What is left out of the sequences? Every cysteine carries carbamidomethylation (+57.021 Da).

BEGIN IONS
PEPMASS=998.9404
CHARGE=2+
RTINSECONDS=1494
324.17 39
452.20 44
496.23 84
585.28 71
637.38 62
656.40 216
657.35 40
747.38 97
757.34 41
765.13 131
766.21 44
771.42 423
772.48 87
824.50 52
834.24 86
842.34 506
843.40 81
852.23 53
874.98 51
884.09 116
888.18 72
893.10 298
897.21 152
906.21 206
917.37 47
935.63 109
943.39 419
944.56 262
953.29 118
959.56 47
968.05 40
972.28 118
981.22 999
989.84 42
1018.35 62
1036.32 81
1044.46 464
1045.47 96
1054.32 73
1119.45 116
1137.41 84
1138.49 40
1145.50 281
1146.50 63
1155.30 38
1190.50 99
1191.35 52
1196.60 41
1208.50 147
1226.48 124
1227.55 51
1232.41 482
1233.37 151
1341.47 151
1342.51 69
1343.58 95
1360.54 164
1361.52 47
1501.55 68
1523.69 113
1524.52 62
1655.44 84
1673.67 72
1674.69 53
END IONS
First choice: VLTCYQSTTTADCTAHPA, probability 0.99
PTMs: only the fixed ones
Chemical formula: C82H129N23O31S2
Monoisotopic mass: 1995.8666 Da
Precursor mass error: -0.2 ppm
Bond coverage: 13 of 17
Precursor neutral mass: 1995.866 Da
Cleavage: one end was not made by the enzyme
Peak labels: 324.17 [y3], 496.23 [y5], 637.38 [b5], 656.40 [y6], 657.35 [y6 isotope], 747.38 [b6-H2O], 765.13 [b6], 766.21 [b6 isotope], 771.42 [y7], 772.48 [y7 isotope], 834.24 [b7-H2O], 842.34 [y8], 843.40 [y8 isotope], 852.23 [b7], 884.09 [y16-H2O 2+], 893.10 [y16 2+], 906.21 [b16 2+], 943.39 [y9], 944.56 [y9 isotope], 953.29 [b8], 989.84 [parent-H2O 2+], 1036.32 [b9-H2O], 1044.46 [y10], 1045.47 [y10 isotope], 1054.32 [b9], 1137.41 [b10-H2O], 1145.50 [y11], 1146.50 [y11 isotope], 1208.50 [b11-H2O], 1226.48 [b11], 1227.55 [b11 isotope], 1232.41 [y12], 1233.37 [y12 isotope], 1341.47 [b12], 1343.58 [y13-NH3], 1360.54 [y13], 1361.52 [y13 isotope], 1501.55 [b13], 1523.69 [y14], 1524.52 [y14 isotope], 1673.67 [b15], 1674.69 [b15 isotope]

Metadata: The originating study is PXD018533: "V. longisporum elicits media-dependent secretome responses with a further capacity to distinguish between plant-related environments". The sample is from Verticillium longisporum. Sample conditions: strain: Vl43; material: culture supernatant (exoproteome); medium: simulated xylem medium; time: 4 days in test medium after 4 days pre-culture. Proteins were subjected to digestion with trypsin. Fragmentation was carried out by CID, with LTQ Orbitrap Velos as the instrument. Fragment masses are of low resolution, good to about 0.5 m/z.